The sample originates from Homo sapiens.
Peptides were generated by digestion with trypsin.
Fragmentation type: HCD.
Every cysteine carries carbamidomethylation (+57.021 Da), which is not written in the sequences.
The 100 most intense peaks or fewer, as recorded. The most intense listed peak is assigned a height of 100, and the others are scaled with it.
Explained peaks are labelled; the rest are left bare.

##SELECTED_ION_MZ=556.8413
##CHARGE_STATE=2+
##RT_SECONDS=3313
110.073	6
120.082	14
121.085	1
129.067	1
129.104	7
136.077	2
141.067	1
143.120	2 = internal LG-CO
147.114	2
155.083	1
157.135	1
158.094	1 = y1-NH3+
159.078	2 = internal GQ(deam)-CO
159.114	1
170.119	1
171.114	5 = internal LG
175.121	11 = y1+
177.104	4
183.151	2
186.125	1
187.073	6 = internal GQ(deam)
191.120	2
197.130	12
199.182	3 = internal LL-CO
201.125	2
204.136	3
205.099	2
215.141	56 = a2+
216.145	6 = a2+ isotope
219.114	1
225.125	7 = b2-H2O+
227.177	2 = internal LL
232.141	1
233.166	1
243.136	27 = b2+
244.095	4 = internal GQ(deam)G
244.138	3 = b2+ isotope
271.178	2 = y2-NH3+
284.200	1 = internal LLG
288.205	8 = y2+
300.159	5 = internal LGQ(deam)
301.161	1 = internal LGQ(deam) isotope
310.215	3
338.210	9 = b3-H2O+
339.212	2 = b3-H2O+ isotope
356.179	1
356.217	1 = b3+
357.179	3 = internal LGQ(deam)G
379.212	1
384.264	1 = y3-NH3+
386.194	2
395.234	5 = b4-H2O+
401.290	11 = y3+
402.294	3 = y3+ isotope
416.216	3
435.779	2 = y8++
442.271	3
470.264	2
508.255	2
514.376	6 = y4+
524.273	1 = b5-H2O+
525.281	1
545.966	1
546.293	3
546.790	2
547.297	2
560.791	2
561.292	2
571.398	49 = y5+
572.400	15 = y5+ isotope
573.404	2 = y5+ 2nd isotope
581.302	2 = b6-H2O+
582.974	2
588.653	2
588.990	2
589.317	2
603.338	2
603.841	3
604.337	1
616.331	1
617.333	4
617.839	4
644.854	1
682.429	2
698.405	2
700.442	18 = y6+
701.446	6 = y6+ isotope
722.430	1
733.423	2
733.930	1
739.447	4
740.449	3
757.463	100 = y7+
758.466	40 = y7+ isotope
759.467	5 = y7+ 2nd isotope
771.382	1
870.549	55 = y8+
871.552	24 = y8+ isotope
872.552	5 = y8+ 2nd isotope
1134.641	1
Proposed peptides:
1. ELLGQ(deam)GLLLR (0.99)
Molecular formula: C50H89N13O15; Theoretical neutral mass: 1111.6601 Da; Error: +7.1 ppm; Intensity explained: 79%; Bonds covered: 8 of 9; Precursor neutral mass: 1111.668 Da; Residues whose order the peaks leave open: E1-L2